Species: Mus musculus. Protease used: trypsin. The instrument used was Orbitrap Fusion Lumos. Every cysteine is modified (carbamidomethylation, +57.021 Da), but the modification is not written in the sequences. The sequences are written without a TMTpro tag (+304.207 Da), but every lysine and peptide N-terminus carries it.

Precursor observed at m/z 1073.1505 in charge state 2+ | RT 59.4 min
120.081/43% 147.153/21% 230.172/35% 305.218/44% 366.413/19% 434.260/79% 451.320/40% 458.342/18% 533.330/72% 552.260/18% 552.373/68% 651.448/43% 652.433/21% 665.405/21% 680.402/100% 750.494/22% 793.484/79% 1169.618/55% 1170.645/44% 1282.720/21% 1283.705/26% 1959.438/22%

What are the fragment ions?
451.320,y1 +K
552.373,y2 +T
651.448,y3 +V
750.494,y4 +V
434.260,b1 +E
533.330,b2 +V
680.402,b3 +F
793.484,b4 +L
1169.618,b7 +FND
1282.720,b8 +L
120.081,immonium F
305.218,tag ion

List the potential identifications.
EVFLFNDLLVVTK - 0.99

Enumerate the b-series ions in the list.
b1, b2, b3, b4, b7 and b8.

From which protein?
IQ motif and SEC7 domain-containing protein 2 (Iqsec2, Q5DU25), residues 986 to 998.

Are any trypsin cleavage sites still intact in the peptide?
None were missed.